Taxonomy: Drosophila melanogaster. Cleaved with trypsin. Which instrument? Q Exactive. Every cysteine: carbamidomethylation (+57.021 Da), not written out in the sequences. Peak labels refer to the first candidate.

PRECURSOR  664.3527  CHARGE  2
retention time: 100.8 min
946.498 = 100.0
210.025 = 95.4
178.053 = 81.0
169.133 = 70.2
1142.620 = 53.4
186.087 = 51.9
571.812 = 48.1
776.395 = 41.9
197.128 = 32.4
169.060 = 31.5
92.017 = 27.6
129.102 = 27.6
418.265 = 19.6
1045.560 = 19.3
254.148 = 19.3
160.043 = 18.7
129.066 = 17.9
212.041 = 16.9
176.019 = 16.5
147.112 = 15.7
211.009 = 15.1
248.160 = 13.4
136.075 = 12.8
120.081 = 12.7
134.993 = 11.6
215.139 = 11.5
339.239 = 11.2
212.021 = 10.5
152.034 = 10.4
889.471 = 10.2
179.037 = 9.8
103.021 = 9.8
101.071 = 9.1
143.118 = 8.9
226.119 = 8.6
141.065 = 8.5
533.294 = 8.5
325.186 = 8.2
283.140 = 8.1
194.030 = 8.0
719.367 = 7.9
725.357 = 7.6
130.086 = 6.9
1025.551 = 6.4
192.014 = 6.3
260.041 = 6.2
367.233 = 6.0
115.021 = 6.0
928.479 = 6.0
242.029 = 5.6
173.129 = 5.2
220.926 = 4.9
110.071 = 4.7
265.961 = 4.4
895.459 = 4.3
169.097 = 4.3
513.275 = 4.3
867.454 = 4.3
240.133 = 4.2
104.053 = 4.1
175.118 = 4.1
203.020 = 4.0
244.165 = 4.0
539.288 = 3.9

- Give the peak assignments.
  immonium Q: 101.071
y1-H2O: 129.102
y1-NH3: 130.086
y1: 147.112
b2-NH3: 169.060
b2: 186.087
y2: 248.160
int PVG: 254.148
b3: 283.140
int QPV: 325.186
int PVGL: 367.233
y4: 418.265
y5: 533.294
y11^2+: 571.812
y6: 719.367
y7: 776.395
y8: 889.471
y9-H2O: 928.479
y9: 946.498
y10: 1045.560
y11: 1142.620

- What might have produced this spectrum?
  GQPVGLGWDGITK (99%)

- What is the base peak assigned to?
  The signal at m/z 946.498 is annotated y9: the last 9 residues (GLGWDGITK), charge 1+.

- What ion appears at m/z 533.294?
  The signal at m/z 533.294 is annotated y5: the last 5 residues (DGITK), charge 1+.

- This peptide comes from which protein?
  Tropomodulin, isoform N (tmod, A0A0B4K6N4), residues 244 to 256 (shared; other genes: 3).

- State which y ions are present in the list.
  y1, y2, y4, y5, y6, y7, y8, y9, y10 and y11.